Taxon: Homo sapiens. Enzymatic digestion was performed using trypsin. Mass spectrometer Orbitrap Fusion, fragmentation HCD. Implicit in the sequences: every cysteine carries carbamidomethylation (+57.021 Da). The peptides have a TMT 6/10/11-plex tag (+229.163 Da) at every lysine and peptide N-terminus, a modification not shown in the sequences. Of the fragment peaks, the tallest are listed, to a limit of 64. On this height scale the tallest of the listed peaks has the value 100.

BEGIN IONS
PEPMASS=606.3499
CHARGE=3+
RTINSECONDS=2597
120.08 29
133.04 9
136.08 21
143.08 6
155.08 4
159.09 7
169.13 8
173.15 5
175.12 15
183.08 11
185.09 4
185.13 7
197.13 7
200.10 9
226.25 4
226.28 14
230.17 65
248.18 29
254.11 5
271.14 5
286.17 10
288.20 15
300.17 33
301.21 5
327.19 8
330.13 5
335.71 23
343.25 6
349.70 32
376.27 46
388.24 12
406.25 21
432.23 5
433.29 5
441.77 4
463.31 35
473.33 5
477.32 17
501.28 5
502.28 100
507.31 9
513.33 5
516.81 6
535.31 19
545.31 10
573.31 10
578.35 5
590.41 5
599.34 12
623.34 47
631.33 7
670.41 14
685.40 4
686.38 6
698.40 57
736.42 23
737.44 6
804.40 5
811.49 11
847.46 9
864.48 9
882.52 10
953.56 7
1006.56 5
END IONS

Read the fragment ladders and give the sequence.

Precursor: m/z 606.3499; charge: 3+; neutral mass: 1816.028 Da.

Reading the y ions from the C-terminus, with water plus a proton (19.018) as the start:
y1 376.27: +357.25 = K(+229.16)
y2 463.31: +87.04 = S
y3 623.34: +160.03 = C(+57.02)
y4 736.42: +113.08 = L/I
y5 864.48: +128.06 = Q
y7 1006.56: +142.08 = maybe A + A
From the last y ion to the intact peptide (MH+): 810.48 = an open gap

b ions in order from the N-terminus, measured from a proton (1.007):
b1 301.21: +300.20 = A with the terminal +229.16
b2 388.24: +87.03 = S
b3 502.28: +114.04 = N
b4 599.34: +97.06 = P
b5 698.40: +99.06 = V
b6 811.49: +113.09 = L/I
b7 882.52: +71.03 = A
b8 953.56: +71.04 = A

The match is ASNPVIAAQLCSK (calculated mass 1816.028 Da). These steps cannot tell L from I.

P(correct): 0.99
Peak identities: 502.28 b3, 230.17 whole tag, 698.40 b5, 623.34 y3, 376.27 y1, 463.31 y2, 736.42 y4, 670.41 a5, 388.24 b2, 599.34 b4, 811.49 b6, 882.52 b7, 847.46 y5-17, 133.04 imm. C(cam), 200.10 int(AQ), 864.48 y5, 169.13 int(PV-28), 953.56 b8, 197.13 int(PV), 185.13 int(IA), 143.08 int(AA), 1006.56 y7, 271.14 int(AAQ), 301.21 b1